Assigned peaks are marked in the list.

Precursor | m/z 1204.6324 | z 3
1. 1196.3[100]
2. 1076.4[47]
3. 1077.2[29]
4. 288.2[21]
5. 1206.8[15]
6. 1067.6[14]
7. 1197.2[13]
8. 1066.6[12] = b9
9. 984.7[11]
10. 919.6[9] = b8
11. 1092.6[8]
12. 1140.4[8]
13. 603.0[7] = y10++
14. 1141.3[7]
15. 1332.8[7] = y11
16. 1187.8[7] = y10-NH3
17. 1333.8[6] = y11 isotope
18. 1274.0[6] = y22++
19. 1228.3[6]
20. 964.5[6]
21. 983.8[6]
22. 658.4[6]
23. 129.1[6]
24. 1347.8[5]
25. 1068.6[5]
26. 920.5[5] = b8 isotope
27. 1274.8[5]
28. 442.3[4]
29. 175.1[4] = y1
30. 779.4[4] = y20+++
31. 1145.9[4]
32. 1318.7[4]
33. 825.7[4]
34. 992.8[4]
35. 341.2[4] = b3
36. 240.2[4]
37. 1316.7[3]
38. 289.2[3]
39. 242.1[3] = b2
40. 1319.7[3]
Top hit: KLVQTYSVFPNQDEMSDVVVQPYNSLLTLKR 0.90
Mods: none
Monoisotopic mass: 3610.8705 Da
Share of listed intensity explained: 18%
Bonds covered: 8 of 30
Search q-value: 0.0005
Residues whose order the peaks leave open: K1-L2, Q4-V8, P10-N11, Q12-V20, P22-K30

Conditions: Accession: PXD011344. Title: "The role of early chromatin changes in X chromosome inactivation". Organism: Mus musculus. The sample: strain: TX1072 female embryonic stem cell line or derived clone; material: embryonic stem cell nuclear extract; extract: anti-FLAG immunoprecipitation, on-bead digest. Peptides were produced with trypsin as the protease. Measured on Orbitrap Fusion (HCD). The fragment scans are low resolution (about ±0.5 m/z).